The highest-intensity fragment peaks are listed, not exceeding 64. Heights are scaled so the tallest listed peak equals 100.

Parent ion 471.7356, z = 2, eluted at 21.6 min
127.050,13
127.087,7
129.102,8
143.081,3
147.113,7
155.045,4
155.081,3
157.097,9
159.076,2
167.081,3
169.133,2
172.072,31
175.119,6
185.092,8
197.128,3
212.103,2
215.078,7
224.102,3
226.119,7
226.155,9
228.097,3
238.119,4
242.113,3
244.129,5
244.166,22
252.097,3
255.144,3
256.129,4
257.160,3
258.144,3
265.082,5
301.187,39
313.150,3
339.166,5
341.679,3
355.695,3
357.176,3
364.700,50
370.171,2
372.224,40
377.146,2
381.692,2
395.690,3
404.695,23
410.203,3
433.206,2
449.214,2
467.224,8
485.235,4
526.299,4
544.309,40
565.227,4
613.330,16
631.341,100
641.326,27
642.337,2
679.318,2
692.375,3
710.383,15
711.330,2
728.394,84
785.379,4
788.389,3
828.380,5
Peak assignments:
internal GP-CO: 127.087
y1-H2O: 129.102
y1: 147.113
internal GP: 155.081
internal PS-CO: 157.097
internal SA: 159.076
internal PS-H2O: 167.081
internal PS: 185.092
internal NP: 212.103
b2: 215.078
internal AGP: 226.119
y2-H2O: 226.155
internal PSA-H2O: 238.119
internal ATA: 244.129
y2: 244.166
internal PSA: 256.129
y3: 301.187
y8-H2O++: 355.695
internal PSAT: 357.176
y8++: 364.700
internal NPSA: 370.171
y4: 372.224
internal PSATAG: 485.235
y6-H2O: 526.299
y6: 544.309
y7-H2O: 613.330
y7: 631.341
y8-H2O: 710.383
y8: 728.394
Proposed peptide: (+43.01)-GNPSATAGPK - 99%
Modifications: carbamylation on the N-terminus | Elemental formula: C38H63N13O15 | Calculated monoisotopic mass: 941.4567 Da | Organism: Homo sapiens

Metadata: This sample is of Homo sapiens origin. Experimental condition: clinical group: histologically normal; time: fetal; material: brain; extract: basic reversed-phase peptide fractionation; method: basic reversed-phase fractionation, LTQ Orbitrap Elite; fraction: 15. Protease for the digest: trypsin. Tandem mass spectra were obtained by HCD.